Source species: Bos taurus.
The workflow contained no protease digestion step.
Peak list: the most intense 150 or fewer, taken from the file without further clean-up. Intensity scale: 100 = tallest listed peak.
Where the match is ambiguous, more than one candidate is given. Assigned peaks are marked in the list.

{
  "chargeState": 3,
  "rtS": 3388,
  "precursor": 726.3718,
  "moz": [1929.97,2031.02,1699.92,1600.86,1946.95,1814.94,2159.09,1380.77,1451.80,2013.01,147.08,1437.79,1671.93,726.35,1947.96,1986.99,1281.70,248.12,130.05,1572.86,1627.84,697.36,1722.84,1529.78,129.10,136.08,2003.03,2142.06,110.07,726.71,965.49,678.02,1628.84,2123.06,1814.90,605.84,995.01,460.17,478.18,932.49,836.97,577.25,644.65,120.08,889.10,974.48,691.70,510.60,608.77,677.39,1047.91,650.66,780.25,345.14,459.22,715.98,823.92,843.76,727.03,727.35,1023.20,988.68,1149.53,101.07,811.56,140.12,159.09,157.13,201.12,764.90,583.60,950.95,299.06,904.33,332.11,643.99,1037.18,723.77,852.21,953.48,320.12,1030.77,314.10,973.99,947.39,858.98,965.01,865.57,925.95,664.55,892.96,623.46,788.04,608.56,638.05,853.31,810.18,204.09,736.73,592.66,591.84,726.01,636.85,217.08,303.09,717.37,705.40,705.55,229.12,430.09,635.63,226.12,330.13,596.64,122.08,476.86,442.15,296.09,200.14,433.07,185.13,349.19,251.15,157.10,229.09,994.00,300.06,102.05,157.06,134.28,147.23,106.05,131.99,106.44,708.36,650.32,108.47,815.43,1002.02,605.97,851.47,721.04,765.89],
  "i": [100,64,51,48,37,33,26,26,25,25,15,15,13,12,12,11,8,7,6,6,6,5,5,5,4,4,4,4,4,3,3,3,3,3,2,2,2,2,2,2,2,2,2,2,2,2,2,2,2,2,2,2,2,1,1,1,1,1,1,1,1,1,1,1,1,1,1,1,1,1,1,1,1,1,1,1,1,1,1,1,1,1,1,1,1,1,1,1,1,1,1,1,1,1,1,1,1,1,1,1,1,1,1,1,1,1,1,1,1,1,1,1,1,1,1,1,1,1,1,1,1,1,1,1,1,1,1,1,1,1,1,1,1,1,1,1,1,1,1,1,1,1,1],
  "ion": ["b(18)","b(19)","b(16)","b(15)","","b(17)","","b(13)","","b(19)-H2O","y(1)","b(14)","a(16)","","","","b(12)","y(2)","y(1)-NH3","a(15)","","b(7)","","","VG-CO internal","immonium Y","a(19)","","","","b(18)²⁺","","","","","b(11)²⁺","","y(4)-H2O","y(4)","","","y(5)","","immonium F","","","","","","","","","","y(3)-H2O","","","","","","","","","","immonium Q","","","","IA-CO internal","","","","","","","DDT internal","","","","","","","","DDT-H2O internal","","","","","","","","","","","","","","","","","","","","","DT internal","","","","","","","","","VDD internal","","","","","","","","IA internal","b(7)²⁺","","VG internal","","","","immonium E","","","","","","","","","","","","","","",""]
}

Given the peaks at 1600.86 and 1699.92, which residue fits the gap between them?
The spacing comes out at 99.06. That corresponds to valine (V), residue mass 99.07.

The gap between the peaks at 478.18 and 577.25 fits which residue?
Gap 99.07: valine (V), residue mass 99.07.

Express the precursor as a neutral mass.
(m/z − 1.00728) × 3 = 2176.094 Da.

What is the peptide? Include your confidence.
SRPGLGEPRFIAVGYVDDTQ
Posterior probability: 99%

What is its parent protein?
BOLA class I histocompatibility antigen, alpha chain BL3-7 (P13753), residues 40 to 59; it is shared, with other genes numbering 60.

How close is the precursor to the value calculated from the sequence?
Expected m/z 726.3710; deviation +1.1 ppm.

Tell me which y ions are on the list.
y1, y2, y4 and y5.